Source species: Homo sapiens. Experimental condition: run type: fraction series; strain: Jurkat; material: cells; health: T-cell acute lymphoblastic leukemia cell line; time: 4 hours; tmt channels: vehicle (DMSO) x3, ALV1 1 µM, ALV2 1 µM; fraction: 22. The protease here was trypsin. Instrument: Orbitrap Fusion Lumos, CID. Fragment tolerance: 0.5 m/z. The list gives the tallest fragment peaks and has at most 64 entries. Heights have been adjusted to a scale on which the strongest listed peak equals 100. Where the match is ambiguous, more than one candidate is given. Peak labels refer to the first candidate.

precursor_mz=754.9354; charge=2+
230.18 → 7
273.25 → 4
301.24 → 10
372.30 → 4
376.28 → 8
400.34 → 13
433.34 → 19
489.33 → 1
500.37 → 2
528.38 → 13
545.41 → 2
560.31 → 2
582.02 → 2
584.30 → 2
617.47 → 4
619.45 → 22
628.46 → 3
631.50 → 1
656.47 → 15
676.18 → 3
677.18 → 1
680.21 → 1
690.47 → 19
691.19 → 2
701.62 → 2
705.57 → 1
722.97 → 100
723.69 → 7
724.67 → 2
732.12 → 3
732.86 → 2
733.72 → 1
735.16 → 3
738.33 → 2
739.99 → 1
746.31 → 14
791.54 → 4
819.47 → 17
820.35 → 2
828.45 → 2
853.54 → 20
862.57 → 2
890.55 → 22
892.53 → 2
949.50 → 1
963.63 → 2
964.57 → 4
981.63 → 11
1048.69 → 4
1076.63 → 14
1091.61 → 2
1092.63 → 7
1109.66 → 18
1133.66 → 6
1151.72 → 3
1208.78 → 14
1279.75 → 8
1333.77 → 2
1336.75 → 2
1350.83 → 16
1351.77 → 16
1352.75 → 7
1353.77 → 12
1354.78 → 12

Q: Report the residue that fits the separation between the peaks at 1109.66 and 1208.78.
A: The spacing comes out at 99.12. That corresponds to valine (V), residue mass 99.07.

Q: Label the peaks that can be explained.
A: y1 +K[+229.1629] at 376.28; y2 +G at 433.34; y3 +W at 619.45; y4 +A at 690.47; y5 +Y at 853.54; y6 +Q at 981.63; y7 +Q at 1109.66; y8 +V at 1208.78; b1 +[+229.1629]-A at 301.24; b2 +V at 400.34; b3 +Q at 528.38; b4 +Q at 656.47; b5 +Y at 819.47; b6 +A at 890.55; b7 +W at 1076.63; b8 +G at 1133.66; y6-NH3 at 964.57; y7-H2O at 1091.61; y7-NH3 at 1092.63; a1 at 273.25; a2 at 372.30; a3 at 500.37; a4 at 628.46; a5 at 791.54; a7 at 1048.69; prec-H2O++ at 746.31; b5 iso1 at 820.35

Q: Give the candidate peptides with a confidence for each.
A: [+229.1629]-AVQQYAWGK[+229.1629] (prob. 0.99)

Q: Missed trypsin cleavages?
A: No.

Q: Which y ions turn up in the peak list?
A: y1, y2, y3, y4, y5, y6, y7 and y8.

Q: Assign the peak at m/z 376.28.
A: At m/z 376.28 the ion is y1, which denotes the last residue (K), charge 1+.

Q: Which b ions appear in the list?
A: b1, b2, b3, b4, b5, b6, b7 and b8.